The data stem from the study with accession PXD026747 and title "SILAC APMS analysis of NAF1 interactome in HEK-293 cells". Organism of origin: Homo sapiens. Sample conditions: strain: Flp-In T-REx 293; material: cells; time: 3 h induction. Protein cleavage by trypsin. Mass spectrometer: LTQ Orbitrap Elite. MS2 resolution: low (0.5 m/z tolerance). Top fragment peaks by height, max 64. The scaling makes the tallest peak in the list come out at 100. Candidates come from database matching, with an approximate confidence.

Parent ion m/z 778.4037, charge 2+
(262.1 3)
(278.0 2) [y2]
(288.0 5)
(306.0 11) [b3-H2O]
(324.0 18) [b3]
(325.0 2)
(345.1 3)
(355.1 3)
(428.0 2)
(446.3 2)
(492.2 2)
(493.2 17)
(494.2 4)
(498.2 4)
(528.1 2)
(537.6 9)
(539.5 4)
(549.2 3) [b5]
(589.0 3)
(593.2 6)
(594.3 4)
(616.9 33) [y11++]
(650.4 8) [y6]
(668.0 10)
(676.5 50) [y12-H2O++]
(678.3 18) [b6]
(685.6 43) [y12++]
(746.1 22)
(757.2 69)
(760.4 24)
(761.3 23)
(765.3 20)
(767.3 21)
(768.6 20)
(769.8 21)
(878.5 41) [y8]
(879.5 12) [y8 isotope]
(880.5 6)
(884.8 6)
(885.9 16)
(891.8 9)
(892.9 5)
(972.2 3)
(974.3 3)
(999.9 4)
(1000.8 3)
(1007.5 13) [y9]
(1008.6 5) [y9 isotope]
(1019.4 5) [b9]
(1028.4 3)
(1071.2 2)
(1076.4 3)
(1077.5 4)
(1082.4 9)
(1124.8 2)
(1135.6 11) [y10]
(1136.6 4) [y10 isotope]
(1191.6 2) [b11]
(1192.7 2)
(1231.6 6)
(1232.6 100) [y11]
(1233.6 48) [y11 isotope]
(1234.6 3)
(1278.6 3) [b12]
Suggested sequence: VSHPQEPMLTASPR[+6.0201]
Reliability: very high, 99%
Lower-ranked matches: none in contention
PTMs: a heavy SILAC label on R14 | Molecular formula: C60[13C]6H108N20O21S | Calculated mass: 1554.7920 Da | Error: +0.6 ppm | Share of listed intensity explained: 52% | Cleavages seen: 9 of 13 | Protein: Carboxyl-terminal PDZ ligand of neuronal nitric oxide synthase protein (NOS1AP, O75052) | Organism: Homo sapiens | Order not shown by the fragments: V1-S2, P7-M8, T10-A11, P13-R14